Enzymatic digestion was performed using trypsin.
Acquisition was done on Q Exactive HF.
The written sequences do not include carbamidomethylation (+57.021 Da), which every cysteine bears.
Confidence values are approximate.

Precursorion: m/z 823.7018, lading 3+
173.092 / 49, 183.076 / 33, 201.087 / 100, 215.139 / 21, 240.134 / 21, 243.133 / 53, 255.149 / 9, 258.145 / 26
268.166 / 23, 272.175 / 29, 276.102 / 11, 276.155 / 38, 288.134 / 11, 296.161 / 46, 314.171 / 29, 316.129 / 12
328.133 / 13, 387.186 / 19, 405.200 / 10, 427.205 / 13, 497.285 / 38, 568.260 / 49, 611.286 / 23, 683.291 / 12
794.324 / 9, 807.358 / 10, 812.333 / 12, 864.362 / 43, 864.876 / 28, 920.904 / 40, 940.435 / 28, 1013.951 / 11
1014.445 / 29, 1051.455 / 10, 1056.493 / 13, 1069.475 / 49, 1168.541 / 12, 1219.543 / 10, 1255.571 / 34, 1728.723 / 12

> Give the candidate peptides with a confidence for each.
EALEWLDDNQSVEKEDYEEK - 99%

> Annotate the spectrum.
- 173.092: a2
- 183.076: b2-H2O
- 201.087: b2
- 215.139: internal LE-CO
- 243.133: internal LE
- 258.145: y2-H2O
- 276.155: y2
- 288.134: internal EW-CO
- 296.161: b3-H2O
- 314.171: b3
- 316.129: internal EW
- 387.186: y3-H2O
- 405.200: y3
- 568.260: y4
- 611.286: b5-H2O
- 683.291: y5
- 794.324: y6-H2O
- 812.333: y6
- 864.362: y14++
- 920.904: y15++
- 940.435: y7
- 1013.951: y16++
- 1051.455: y8-H2O
- 1069.475: y8
- 1168.541: y9
- 1255.571: y10

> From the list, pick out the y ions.
y2, y3, y4, y5, y6, y7, y8, y9, y10, y14, y15 and y16.

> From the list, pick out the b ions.
b2 and b3.

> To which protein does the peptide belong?
Uncharacterized protein (LOC547838, I1KPN3), residues 608 to 627.